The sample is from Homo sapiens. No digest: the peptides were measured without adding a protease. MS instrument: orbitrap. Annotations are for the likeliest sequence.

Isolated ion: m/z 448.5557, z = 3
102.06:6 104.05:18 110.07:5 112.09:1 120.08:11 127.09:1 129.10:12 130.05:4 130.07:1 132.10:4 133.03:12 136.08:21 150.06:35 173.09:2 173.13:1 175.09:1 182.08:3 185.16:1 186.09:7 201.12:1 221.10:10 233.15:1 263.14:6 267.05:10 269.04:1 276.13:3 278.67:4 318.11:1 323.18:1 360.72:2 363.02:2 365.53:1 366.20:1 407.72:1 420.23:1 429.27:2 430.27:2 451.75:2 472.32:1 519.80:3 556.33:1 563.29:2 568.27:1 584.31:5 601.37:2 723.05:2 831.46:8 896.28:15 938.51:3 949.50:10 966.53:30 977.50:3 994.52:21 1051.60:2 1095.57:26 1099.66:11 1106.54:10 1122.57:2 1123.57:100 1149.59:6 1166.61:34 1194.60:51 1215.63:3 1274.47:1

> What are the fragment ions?
1123.57 b8 | 1194.60 b9 | 150.06 y1 | 1166.61 a9 | 966.53 a7 | 1095.57 a8 | 994.52 b7 | 136.08 immonium Y | 104.05 immonium M | 120.08 immonium F | 1106.54 b8-NH3 | 221.10 y2 | 831.46 b6 | 102.06 immonium E | 278.67 b4²⁺ | 977.50 b7-NH3 | 276.13 int(FQ) | 556.33 b4 | 407.72 b6-NH3²⁺ | 112.09 immonium R-NH3

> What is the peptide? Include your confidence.
RRKDFQYEAM
P(correct): 0.99

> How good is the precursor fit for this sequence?
Error in ppm: 0.0 (calculated m/z 448.5557).